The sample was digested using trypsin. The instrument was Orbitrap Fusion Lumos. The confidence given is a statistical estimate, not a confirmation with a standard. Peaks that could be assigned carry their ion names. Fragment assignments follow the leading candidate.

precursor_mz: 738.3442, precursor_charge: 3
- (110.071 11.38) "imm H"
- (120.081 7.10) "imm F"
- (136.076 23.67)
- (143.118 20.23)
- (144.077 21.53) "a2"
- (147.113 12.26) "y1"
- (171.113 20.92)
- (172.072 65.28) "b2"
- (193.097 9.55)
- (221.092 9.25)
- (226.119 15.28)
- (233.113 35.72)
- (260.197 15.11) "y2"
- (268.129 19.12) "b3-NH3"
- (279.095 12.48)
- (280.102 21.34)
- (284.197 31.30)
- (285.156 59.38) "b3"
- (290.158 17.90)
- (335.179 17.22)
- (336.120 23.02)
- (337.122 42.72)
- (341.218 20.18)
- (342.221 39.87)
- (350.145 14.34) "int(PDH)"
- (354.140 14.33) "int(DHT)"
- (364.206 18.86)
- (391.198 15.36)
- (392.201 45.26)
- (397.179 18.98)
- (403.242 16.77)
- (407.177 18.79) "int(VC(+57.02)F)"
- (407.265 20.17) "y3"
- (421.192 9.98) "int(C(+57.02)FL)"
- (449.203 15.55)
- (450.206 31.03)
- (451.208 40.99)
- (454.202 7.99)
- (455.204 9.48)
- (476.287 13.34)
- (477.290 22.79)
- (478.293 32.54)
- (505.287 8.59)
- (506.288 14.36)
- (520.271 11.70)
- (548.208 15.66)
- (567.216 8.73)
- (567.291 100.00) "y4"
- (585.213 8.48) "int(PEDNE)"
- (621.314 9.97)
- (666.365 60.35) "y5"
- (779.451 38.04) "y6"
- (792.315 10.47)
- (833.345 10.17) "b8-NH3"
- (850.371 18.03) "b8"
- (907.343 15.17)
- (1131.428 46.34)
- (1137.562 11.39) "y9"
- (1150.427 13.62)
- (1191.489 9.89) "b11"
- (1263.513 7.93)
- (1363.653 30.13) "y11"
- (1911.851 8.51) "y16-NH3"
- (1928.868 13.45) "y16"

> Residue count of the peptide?
19 residues in total.

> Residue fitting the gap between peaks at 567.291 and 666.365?
With a residue mass of 99.068, valine (V) matches the gap of 99.074.

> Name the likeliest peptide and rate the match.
{"NGLPDHTDPEDNEIVC(+57.02)FLK": "99%"}

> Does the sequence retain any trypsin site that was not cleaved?
No.

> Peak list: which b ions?
b2, b3, b8 and b11.